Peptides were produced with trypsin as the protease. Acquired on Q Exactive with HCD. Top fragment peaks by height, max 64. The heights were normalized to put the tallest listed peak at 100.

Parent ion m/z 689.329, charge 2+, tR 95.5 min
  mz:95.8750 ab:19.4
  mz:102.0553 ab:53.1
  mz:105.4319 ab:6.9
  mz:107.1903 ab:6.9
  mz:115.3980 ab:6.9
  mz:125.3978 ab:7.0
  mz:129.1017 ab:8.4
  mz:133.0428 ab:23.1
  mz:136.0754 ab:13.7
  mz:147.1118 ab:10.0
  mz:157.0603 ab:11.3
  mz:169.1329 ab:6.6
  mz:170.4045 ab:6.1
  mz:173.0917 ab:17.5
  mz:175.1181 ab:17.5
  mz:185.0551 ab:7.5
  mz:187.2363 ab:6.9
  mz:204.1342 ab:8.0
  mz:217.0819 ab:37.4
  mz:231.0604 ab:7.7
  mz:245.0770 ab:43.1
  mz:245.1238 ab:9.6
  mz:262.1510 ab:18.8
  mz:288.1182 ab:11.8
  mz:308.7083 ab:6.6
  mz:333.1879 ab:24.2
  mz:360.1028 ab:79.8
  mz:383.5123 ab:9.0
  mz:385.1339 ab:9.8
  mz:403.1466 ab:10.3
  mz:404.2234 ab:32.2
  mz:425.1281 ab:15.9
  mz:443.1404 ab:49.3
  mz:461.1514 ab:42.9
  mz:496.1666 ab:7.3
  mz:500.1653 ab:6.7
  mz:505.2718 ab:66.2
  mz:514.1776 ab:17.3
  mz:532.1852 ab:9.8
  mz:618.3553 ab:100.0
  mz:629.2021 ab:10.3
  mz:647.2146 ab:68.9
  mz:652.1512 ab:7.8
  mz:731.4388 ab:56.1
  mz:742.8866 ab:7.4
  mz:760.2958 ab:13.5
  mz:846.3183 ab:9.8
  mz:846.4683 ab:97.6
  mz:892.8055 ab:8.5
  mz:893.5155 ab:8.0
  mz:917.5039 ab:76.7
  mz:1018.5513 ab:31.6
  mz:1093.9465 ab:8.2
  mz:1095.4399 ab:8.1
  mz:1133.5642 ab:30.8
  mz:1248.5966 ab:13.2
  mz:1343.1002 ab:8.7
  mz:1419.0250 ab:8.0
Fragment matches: 175.12 is y1 | 262.15 is y2 | 333.19 is y3 | 404.22 is y4 | 505.27 is y5 | 618.36 is y6 | 731.44 is y7 | 846.47 is y8 | 917.50 is y9 | 1018.55 is y10 | 1133.56 is y11 | 245.08 is b2 | 360.10 is b3 | 461.15 is b4 | 532.19 is b5 | 647.21 is b6 | 760.30 is b7 | 245.12 is y2-NH3 | 443.14 is b4-H2O | 514.18 is b5-H2O | 629.20 is b6-H2O | 217.08 is a2 | 173.09 is int TA | 288.12 is int DTA | 403.15 is int DTAD | 102.06 is imm(E)
Best candidate: DEDTADILTAASR
How sure: high
PTMs: none
Theoretical neutral mass: 1376.6420 Da
Intensity explained: 77%
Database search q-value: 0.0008
Measured neutral mass: 1376.643 Da
Order taken from the database: D1-E2